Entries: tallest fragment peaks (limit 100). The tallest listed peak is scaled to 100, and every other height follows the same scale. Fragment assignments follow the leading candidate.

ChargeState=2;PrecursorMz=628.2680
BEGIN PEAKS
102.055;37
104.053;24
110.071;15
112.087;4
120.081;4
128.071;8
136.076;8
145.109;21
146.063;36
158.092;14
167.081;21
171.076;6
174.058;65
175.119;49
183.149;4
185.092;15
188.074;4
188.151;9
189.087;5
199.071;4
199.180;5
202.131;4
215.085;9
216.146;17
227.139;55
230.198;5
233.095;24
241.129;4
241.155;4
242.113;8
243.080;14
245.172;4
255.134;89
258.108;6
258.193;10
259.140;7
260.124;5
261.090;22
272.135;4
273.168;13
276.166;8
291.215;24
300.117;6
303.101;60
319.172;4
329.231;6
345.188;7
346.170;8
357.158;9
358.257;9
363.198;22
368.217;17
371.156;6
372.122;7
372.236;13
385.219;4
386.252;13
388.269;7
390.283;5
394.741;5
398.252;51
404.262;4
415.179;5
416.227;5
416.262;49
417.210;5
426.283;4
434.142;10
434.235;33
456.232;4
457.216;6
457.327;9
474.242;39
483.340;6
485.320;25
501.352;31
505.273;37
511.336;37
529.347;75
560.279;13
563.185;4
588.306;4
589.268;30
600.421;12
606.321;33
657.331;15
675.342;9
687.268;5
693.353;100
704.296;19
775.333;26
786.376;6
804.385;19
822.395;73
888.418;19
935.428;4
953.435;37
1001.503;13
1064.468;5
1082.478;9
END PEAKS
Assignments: 175.12 y1 +R | 276.17 y2 +T | 363.20 y3 +S | 434.24 y4 +A | 505.27 y5 +A | 606.32 y6 +T | 693.35 y7 +S | 822.40 y8 +E | 953.44 y9 +M | 1082.48 y10 +E | 174.06 b1 +(+42.01)-M | 303.10 b2 +E | 434.14 b3 +M | 563.19 b4 +E | 158.09 y1-NH3 | 259.14 y2-NH3 | 345.19 y3-H2O | 346.17 y3-NH3 | 416.23 y4-H2O | 417.21 y4-NH3 | 588.31 y6-H2O | 675.34 y7-H2O | 804.39 y8-H2O | 935.43 y9-H2O | 1064.47 y10-H2O | 146.06 a1 | 242.11 internal-STA-H2O | 260.12 internal-STA | 102.06 E immonium | 104.05 M immonium | 112.09 R-NH3 immonium
Putative peptide: (+42.01)-MEMESTAASTR, 0.99
Mods: acetylation on the N-terminus
Theoretical neutral mass: 1254.5220 Da
Mass error: -0.5 ppm
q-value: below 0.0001

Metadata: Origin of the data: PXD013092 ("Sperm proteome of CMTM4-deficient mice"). The sample was obtained from Mus musculus. Experimental condition: material: sperm; itraq mix: Cmtm4 knockout and wild type. Proteolysis was carried out with trypsin. MS/MS acquired on Q Exactive.